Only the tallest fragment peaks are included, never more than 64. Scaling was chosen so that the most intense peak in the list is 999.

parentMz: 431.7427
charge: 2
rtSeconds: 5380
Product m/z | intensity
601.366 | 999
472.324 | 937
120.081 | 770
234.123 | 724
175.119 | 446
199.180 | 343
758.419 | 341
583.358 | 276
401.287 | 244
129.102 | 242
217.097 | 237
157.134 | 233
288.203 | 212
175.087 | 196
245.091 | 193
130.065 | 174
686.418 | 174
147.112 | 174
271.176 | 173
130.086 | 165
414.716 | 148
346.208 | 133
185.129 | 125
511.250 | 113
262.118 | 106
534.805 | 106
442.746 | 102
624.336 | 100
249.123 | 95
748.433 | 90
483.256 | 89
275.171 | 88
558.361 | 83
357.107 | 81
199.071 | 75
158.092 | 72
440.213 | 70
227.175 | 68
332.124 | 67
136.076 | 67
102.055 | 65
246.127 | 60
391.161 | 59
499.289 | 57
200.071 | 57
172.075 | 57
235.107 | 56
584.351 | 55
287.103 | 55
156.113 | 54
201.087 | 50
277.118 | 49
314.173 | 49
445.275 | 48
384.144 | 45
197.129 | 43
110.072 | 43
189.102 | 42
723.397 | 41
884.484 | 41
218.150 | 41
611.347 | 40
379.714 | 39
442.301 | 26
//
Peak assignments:
y1+: 175.119
y2+: 288.203
y3+: 401.287
y4+: 472.324
y5+: 601.366
y6+: 748.433
b2+: 262.118
b3+: 391.161
y1-NH3+: 158.092
y2-NH3+: 271.176
y5-H2O+: 583.358
b2-NH3+: 245.091
a2+: 234.123
internal AI-CO: 157.134
internal AI: 185.129
internal IL-CO: 199.180
internal EA: 201.087
internal IL: 227.175
internal FE-CO: 249.123
internal FE: 277.118
internal EAI: 314.173
imm E: 102.055
imm F: 120.081
Leading candidate: NFEAILR, 0.99
Molecular formula: C39H63N11O11
Calculated mass: 861.4709 Da
Error: -0.0 ppm
Bond coverage: 6 of 6
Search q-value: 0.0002
Observed mass: 861.471 Da

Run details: The protease here was trypsin. The instrument in this experiment was Q Exactive.